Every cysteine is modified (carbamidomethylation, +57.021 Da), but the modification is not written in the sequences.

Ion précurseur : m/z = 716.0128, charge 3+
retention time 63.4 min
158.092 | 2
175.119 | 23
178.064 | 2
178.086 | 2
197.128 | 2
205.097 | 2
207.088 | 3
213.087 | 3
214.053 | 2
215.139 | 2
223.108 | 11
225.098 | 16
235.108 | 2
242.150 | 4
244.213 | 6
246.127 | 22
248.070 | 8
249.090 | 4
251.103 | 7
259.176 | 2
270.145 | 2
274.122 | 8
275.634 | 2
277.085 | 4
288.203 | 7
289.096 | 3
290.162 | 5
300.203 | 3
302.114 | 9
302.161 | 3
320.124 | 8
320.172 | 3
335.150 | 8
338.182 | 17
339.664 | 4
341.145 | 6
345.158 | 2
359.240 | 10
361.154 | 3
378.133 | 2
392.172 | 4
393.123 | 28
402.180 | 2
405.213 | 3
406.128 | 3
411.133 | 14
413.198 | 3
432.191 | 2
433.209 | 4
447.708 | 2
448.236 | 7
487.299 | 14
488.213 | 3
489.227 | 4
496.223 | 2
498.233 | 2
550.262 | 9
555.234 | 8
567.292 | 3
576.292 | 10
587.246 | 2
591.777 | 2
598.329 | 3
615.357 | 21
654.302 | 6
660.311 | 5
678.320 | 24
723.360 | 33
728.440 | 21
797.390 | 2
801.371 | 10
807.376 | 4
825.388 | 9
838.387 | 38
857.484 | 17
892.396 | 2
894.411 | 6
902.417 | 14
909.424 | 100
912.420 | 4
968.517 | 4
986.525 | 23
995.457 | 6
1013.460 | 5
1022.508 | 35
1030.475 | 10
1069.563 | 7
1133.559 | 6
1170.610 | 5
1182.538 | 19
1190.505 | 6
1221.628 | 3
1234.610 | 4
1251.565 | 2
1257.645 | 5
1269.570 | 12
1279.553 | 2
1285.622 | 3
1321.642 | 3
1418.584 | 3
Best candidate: HSIPDQFSTM(+15.99)EELQQALR
Confidence: very high
Formula: C91H144N26O32S; Theoretical neutral mass: 2145.0161 Da; Precursor error: +0.2 ppm; Share of listed intensity explained: 37%; Bond coverage: 15 of 17; Taxon: Entamoeba histolytica; Order not shown by the fragments: H1-S2, P4-D5
Fragment assignments:
mz,ion
678.320,b6
175.119,y1
986.525,y8
615.357,y5
728.440,y6
338.182,b3
857.484,y7
225.098,b2
487.299,y4
359.240,y3
550.262,b5
825.388,b7
288.203,y2
1069.563,y9-CH4SO
995.457,b9-H2O
341.145,internal PDQ
1133.559,y9
1013.460,b9
1170.610,y10-CH4SO
1257.645,y11-CH4SO
660.311,b6-H2O
912.420,b8
339.664,b6²⁺
968.517,y8-H2O
1234.610,y10
807.376,b7-H2O
320.172,b3-H2O
1321.642,y11
207.088,b2-H2O
488.213,internal PDQF
598.329,y5-NH3
406.128,internal M(+15.99)EE
413.198,b7²⁺
1418.584,b12
797.390,a7
498.233,b9-H2O²⁺
275.634,b5²⁺
158.092,y1-NH3
378.133,internal TM(+15.99)E
447.708,b8-H2O²⁺
Looks chimeric with: YSCIADFQLCR, charge 2, m/z 716.82; its peaks: b2 251.103, y2 335.150, b3 411.133, y3 448.236, y4 576.292, y5 723.360, y6 838.387, y7 909.424, y8 1022.508, y9 1182.538, y10 1269.570

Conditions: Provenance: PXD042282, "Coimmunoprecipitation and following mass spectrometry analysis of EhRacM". The specimen is from Entamoeba histolytica HM-1:IMSS. Sample details: strain: HM-1:IMSS; material: trophozoites; genotype: HA-EhRacM overexpression; treatment: DSP crosslinking; medium: BIS medium; extract: anti-HA co-immunoprecipitation eluate. Enzymatic digestion was performed using trypsin. Data acquired on Orbitrap Fusion Lumos.